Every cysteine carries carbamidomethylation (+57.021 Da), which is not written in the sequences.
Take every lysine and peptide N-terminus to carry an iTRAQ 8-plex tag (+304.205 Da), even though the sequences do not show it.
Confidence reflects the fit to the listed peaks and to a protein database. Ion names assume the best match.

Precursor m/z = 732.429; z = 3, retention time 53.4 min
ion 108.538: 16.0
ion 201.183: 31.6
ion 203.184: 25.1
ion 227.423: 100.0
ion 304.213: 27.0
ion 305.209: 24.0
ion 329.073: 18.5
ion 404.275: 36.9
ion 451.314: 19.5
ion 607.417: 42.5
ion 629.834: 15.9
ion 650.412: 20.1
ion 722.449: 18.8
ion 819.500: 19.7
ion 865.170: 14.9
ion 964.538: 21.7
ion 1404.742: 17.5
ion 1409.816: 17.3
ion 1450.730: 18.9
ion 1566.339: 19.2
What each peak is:
607.417	y2
304.213	y2++
722.449	y3
819.500	y4
404.275	b1
650.412	b3
964.538	b7
305.209	tag ion
Assignment: VVFAADGILWPDKR, 90%
Mods: only the fixed ones; Formula: C89[13C]14H163N25[15N]2O25; Theoretical neutral mass: 2194.2724 Da; Explained intensity: 40%; Cleavages seen: 6 of 13; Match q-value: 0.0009; Measured neutral mass: 2194.265 Da; Order taken from the database: V2-F3, A4-G7, I8-W10, K13-R14

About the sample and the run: Species sampled: Capra hircus. Sample conditions: strain: Anhui white goat; material: ovary; itraq mix: prepubertal and pubertal ovaries. enzyme=trypsin. Mass spectrometer: Q Exactive HF.